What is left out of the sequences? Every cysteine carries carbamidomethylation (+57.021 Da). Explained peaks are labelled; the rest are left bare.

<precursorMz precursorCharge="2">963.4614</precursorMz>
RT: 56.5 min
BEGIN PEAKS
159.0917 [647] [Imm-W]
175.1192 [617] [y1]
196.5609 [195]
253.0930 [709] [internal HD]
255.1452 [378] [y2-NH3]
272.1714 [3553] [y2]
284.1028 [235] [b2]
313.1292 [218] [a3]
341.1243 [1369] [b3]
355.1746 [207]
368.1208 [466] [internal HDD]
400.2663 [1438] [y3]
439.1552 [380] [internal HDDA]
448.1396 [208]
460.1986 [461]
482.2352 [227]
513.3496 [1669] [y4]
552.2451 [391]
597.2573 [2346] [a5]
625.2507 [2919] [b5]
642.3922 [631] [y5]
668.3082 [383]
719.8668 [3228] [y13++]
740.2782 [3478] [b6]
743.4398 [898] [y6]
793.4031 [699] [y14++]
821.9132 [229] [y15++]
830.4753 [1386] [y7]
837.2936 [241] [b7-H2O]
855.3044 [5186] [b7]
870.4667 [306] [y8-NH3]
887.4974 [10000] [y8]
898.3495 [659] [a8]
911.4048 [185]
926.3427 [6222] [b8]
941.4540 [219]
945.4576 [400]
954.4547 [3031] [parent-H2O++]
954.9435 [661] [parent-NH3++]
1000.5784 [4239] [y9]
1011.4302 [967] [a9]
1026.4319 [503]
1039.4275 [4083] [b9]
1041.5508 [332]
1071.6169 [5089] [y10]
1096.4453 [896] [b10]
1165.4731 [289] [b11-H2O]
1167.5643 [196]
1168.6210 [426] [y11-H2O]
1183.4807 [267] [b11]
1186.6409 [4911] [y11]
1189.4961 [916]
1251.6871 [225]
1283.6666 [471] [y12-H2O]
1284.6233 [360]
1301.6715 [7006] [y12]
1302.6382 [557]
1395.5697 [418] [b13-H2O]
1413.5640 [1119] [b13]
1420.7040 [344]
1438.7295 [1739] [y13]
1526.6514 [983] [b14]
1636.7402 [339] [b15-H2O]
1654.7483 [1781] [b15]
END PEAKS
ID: WN[Ammonia-loss]GFHDDAIGSTELKPR
Estimated probability: 0.75
Neutral mass: 1924.908 Da

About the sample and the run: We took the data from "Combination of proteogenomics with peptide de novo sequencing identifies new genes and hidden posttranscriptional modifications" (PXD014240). Species of origin: Sordaria macrospora. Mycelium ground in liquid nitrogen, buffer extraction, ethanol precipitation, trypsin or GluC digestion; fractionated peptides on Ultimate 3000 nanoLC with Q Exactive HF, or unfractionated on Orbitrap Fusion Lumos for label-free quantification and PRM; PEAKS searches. For digestion, trypsin was used.